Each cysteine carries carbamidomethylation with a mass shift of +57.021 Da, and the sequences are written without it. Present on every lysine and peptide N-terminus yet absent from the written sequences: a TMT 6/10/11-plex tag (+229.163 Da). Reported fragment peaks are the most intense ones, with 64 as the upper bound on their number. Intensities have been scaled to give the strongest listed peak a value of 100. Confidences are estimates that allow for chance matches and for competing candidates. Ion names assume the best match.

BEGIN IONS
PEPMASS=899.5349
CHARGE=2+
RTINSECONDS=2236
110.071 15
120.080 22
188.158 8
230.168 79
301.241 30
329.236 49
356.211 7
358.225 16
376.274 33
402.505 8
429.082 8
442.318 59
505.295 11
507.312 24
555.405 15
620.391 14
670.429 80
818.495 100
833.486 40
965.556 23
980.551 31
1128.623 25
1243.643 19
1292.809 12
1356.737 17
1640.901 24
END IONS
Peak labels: y1 +K 376.274, y2 +M 507.312, y3 +L 620.391, y5 +PT 818.495, y6 +F 965.556, y7 +Y 1128.623, y8 +D 1243.643, y9 +L 1356.737, b1 +V 329.236, b2 +L 442.318, b3 +L 555.405, b4 +D 670.429, b5 +Y 833.486, b6 +F 980.551, a1 301.241, imm. F 120.080, cleaved tag 230.168
Call: VLLDYFPTLMK
Confidence in the match: firm
Modifications: only the fixed ones
Matched intensity: 86%
Protein's organism: Gallus gallus
Measured neutral mass: 1797.055 Da
Stretches of unproven order: P7-T8

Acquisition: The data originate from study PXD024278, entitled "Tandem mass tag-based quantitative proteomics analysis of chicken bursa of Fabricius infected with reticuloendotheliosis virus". Source organism: Gallus gallus. Sample conditions: strain: specific-pathogen-free chicken; material: bursa of Fabricius; fraction: 5. The digest was prepared with trypsin. Data were collected with HCD fragmentation on Q Exactive Plus.